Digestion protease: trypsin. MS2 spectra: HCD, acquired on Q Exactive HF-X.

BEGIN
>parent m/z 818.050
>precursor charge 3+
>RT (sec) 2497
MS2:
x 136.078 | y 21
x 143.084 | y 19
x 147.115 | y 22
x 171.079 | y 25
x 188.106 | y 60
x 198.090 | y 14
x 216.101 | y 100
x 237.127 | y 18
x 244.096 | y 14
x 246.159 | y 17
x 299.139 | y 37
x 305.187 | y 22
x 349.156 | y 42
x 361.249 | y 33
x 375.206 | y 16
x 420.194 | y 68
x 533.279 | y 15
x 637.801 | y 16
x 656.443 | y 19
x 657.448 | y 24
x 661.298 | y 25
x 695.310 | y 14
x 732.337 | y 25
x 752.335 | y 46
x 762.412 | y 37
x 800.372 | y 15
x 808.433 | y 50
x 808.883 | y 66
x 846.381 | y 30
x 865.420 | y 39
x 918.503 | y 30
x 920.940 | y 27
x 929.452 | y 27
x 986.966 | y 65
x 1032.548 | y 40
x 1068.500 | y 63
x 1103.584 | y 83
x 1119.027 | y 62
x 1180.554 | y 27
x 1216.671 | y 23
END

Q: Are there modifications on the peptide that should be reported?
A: No, there is none to report.

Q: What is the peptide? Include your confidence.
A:
1) NTTYDQLLNDADNKNAGNDEAR (firm)

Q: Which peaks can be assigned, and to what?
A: 136.078: imm(Y) | 188.106: y3++ | 198.090: b2-H2O | 216.101: b2 | 244.096: internal DQ | 246.159: y2 | 299.139: b3-H2O | 375.206: y3 | 637.801: y12++ | 661.298: y6 | 695.310: y13++ | 732.337: y7 | 752.335: y14++ | 800.372: y15-NH3++ | 808.883: y15++ | 846.381: y8 | 865.420: y16++ | 920.940: y17-NH3++ | 929.452: y17++ | 986.966: y18++ | 1068.500: y19++ | 1119.027: y20++
Another precursor seems to contribute: AYNAIANGVGETAVSAK, charge 2, m/z 818.43; its peaks: 147.115: y1 | 305.187: y3 | 349.156: b3 | 420.194: b4 | 533.279: b5 | 762.412: y8 | 918.503: y10 | 1032.548: y11 | 1103.584: y12 | 1216.671: y13